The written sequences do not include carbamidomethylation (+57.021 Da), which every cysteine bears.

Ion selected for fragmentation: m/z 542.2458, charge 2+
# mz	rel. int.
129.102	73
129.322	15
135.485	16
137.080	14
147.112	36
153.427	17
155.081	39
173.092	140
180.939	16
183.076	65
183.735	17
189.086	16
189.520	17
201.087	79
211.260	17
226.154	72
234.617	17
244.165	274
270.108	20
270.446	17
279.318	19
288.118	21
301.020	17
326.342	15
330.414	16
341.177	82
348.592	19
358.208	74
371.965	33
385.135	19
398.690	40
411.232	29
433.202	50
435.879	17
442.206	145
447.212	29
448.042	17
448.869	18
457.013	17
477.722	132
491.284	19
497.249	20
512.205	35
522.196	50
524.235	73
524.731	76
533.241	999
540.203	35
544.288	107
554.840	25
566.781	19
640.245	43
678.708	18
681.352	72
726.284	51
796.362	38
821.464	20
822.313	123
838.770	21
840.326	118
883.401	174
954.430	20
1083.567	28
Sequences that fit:
1. EASDHWNPK: very high
Mods: none; Chemical formula: C47H66N14O16; Theoretical neutral mass: 1082.4781 Da; Precursor error: -1.0 ppm; Matched intensity: 78%; Backbone bonds with an ion: 8 of 8; Protein: Pre-mRNA-splicing factor cwf11 (cwf11, O94508); Residues: 1190-1198; Species: Schizosaccharomyces pombe; Observed mass: 1082.477 Da; Residues whose order the peaks leave open: none
Peaks accounted for: 129.102 y1-H2O, 147.112 y1, 173.092 a2, 183.076 b2-H2O, 201.087 b2, 226.154 y2-H2O, 244.165 y2, 270.108 b3-H2O, 288.118 b3, 341.177 y5++, 358.208 y3, 385.135 b4-H2O, 398.690 y6++, 433.202 y7-H2O++, 442.206 y7++, 477.722 y8++, 512.205 a5, 522.196 b5-H2O, 533.241 p-H2O++, 540.203 b5, 544.288 y4, 681.352 y5, 726.284 b6, 822.313 b7-H2O, 840.326 b7, 883.401 y7

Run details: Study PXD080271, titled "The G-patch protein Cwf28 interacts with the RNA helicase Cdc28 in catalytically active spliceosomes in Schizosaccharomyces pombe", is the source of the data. The sample derives from Schizosaccharomyces pombe. Sample details: strain: h- cwf28-TAP::KanMX4; genotype: Cwf28 C-terminally TAP-tagged; material: tandem affinity purification eluate from cells; treatment: bait: Cwf28-TAP; medium: YE + 5S, 32 °C; extract: tandem affinity purification, tryptic digest. Digested with trypsin. The instrument was LTQ Orbitrap Elite, and the fragmentation method was HCD.